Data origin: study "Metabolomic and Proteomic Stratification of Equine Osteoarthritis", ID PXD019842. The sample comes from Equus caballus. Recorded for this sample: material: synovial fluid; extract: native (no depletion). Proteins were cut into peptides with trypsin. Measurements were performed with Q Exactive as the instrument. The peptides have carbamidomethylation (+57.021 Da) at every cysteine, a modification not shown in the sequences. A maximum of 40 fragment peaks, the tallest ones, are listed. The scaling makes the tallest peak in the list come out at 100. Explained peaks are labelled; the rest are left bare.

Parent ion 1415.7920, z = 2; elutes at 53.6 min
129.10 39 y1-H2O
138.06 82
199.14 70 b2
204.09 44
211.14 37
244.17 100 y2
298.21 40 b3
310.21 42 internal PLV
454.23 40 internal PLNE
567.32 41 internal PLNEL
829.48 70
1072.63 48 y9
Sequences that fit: {"VVVLDENFYPLNELIPLVYIKDPK": "60%"}
Observed mass: 2829.569 Da